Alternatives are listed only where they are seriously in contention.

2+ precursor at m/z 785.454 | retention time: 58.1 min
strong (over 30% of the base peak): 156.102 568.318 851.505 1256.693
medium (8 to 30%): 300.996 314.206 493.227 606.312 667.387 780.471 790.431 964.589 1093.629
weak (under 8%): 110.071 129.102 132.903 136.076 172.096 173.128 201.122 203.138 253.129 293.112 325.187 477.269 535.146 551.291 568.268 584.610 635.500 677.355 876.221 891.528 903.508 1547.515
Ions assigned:
mz,ion
568.32,y5
1256.69,y11
851.51,y8
314.21,b2
780.47,y7
667.39,y6
1093.63,y10
790.43,b6
964.59,y9
606.31,b4
136.08,Imm-Y
903.51,b7
477.27,b3
551.29,y5-NH3
293.11,internal YE
Possible identities:
1. VK[+86.0368]YELALVPPQAR [90%]
Calculated mass: 1568.8926 Da
Explained intensity: 71%
Cleavages seen: 7 of 12
From protein: Cytochrome b-c1 complex subunit 2, mitochondrial (KUF71_025741, A0AAE1LEN5)
Residues: 186-198
Observed mass: 1568.893 Da

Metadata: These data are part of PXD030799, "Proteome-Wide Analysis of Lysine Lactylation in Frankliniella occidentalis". Sample species: Frankliniella sp. BIOUG14947-G11. Recorded for this sample: material: whole insect; extract: anti-lactyllysine immunoaffinity enrichment. The digestion used trypsin. Run on Q Exactive HF, fragmented with HCD.